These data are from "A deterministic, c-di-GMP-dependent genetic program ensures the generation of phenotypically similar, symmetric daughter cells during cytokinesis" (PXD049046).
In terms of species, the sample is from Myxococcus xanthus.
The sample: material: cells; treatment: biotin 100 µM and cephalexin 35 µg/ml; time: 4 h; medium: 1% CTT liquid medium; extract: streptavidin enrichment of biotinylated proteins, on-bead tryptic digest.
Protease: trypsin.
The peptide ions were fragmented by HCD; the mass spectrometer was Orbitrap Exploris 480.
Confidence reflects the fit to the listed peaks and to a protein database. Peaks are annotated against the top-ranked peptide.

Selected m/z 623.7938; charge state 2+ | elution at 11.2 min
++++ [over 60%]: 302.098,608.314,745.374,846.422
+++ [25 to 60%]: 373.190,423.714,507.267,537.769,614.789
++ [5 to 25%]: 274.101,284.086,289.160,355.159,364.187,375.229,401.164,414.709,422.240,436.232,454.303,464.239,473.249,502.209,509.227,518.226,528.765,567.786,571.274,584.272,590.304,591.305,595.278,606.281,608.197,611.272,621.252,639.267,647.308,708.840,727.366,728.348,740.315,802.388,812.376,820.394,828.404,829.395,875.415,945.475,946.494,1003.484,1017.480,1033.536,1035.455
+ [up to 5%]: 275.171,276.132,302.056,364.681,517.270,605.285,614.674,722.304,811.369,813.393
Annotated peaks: {"274.101": "a3", "284.086": "b3-H2O", "289.160": "y2", "302.098": "b3", "364.187": "y6-H2O++", "364.681": "y6-NH3++", "373.190": "y6++", "401.164": "b4", "414.709": "y7-H2O++", "423.714": "y7++", "436.232": "y3", "464.239": "y8-H2O++", "473.249": "y8++", "502.209": "b5", "507.267": "y4", "528.765": "y9-H2O++", "537.769": "y9++", "590.304": "y5-H2O", "595.278": "y10++", "608.314": "y5", "614.789": "p-H2O++", "621.252": "b6-H2O", "639.267": "b6", "722.304": "b7-H2O", "727.366": "y6-H2O", "728.348": "y6-NH3", "740.315": "b7", "745.374": "y6", "811.369": "b8", "812.376": "b8 isotope", "828.404": "y7-H2O", "829.395": "y7-NH3", "846.422": "y7", "945.475": "y8"}
Possible sequences:
1. GDEVTHTAFNR: 0.99
Formula: C52H79N17O19
Calculated monoisotopic mass: 1245.5738 Da
Precursor mass error: -0.6 ppm
Matched intensity: 77%